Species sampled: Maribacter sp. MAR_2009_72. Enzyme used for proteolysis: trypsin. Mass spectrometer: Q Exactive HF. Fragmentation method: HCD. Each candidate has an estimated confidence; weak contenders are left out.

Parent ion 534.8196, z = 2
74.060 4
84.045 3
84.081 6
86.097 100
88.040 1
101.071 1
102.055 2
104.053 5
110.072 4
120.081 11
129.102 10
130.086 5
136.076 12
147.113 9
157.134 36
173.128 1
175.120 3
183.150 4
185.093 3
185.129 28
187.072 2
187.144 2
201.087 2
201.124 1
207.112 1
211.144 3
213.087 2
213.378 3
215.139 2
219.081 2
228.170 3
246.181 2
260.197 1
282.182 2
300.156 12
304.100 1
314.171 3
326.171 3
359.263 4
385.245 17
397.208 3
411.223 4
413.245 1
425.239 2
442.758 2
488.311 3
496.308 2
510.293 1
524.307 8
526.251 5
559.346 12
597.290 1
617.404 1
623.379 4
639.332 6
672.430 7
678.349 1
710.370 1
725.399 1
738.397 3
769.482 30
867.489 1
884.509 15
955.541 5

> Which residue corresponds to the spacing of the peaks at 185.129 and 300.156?
The gap comes to 115.027. The residue that fits is aspartate (D), residue mass 115.027.

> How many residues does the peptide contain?
A total of 10 residues.

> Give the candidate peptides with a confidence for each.
LADPLAELVK [almost certain]

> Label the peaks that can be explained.
147.113 -> y1 +K; 246.181 -> y2 +V; 359.263 -> y3 +L; 488.311 -> y4 +E; 559.346 -> y5 +A; 672.430 -> y6 +L; 769.482 -> y7 +P; 385.245 -> y7^2; 884.509 -> y8 +D; 442.758 -> y8^2; 955.541 -> y9 +A; 185.129 -> b2 +LA; 300.156 -> b3 +D; 397.208 -> b4 +P; 510.293 -> b5 +L; 710.370 -> b7 +AE; 129.102 -> y1-H2O; 130.086 -> y1-NH3; 228.170 -> y2-H2O; 867.489 -> y8-NH3; 157.134 -> a2; 183.150 -> PL-CO internal; 185.093 -> DP-CO internal; 187.072 -> AD internal; 201.087 -> AE internal; 211.144 -> PL internal; 213.087 -> DP internal; 282.182 -> PLA internal; 314.171 -> LAE internal; 326.171 -> DPL internal; 411.223 -> PLAE internal; 524.307 -> PLAEL internal; 623.379 -> PLAELV internal; 84.045 -> immonium E-H2O; 84.081 -> immonium K-NH3; 86.097 -> immonium L/I; 88.040 -> immonium D; 102.055 -> immonium E

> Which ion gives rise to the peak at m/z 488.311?
The ion at m/z 488.311 is y4, corresponding to the last 4 residues (ELVK), charge 1+.

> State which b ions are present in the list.
b2, b3, b4, b5 and b7.

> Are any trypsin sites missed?
Zero.